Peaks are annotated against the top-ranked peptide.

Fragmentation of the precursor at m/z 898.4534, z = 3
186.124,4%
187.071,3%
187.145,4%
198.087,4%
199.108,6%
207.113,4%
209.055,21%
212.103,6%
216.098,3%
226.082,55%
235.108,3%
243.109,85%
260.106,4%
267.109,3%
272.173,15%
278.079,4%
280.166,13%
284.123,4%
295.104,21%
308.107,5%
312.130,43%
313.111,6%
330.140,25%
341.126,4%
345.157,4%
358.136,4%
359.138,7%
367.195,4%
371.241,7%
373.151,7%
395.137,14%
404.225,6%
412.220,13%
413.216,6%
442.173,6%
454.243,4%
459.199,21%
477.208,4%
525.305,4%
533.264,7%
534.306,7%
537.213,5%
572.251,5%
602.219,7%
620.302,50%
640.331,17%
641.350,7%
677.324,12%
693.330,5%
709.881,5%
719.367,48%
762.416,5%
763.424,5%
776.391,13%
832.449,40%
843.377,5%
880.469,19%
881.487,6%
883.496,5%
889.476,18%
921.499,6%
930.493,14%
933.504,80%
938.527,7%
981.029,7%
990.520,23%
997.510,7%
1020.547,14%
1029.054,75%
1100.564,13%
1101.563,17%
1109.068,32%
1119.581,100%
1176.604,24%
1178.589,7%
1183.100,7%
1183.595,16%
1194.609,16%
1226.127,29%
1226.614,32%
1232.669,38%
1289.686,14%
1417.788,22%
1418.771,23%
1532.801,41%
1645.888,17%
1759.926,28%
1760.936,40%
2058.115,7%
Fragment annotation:
y3 +QTR: 404.23
y4 +E: 533.26
y5 +S: 620.30
y6 +V: 719.37
y7 +L: 832.45
y8 +T: 933.50
y9 +W: 1119.58
y10 +L: 1232.67
y11 +K[Carbamidomethyl]: 1417.79
y12 +D: 1532.80
y13 +L: 1645.89
y14 +N: 1759.93
y14++: 880.47
y17++ +PTV: 1029.05
y18++ +C[Carbamidomethyl]: 1109.07
y20++ +SF: 1226.13
b2 +NQ: 243.11
b3 +S: 330.14
b4 +F: 477.21
y9-H2O: 1101.56
y15-NH3++: 921.50
y17-NH3++: 1020.55
y18-NH3++: 1100.56
b2-NH3: 226.08
b3-H2O: 312.13
b3-NH3: 313.11
b4-H2O: 459.20
internal-QS-H2O: 198.09
internal-PT: 199.11
internal-SF-CO: 207.11
internal-QS: 216.10
internal-SF: 235.11
internal-FC[Carbamidomethyl]: 308.11
internal-C[Carbamidomethyl]PT-H2O: 341.13
internal-C[Carbamidomethyl]PT: 359.14
internal-SFC[Carbamidomethyl]: 395.14
internal-PTVN: 412.22
internal-PTVNL: 525.31
internal-PTVNLD: 640.33
y14 M+1: 1760.94
Leading candidate: NQSFC[Carbamidomethyl]PTVNLDK[Carbamidomethyl]LWTLVSEQTR
Probability correct: 0.65
Other candidates: NQSFC[Carbamidomethyl]PTVNLD[Carbamidomethyl]KLWTLVSEQTR, probability 0.05
Precursor neutral mass: 2692.338 Da

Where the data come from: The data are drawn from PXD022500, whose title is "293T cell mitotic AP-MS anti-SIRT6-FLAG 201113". Sample from Homo sapiens. The sample: strain: HEK293T; material: cells; treatment: paclitaxel (mitotic arrest); time: mitosis; medium: DMEM with 10% fetal bovine serum; extract: anti-FLAG immunoprecipitation, in-gel digest. Peptides were generated by digestion with trypsin. Fragment spectra were generated by HCD and measured on Q Exactive HF.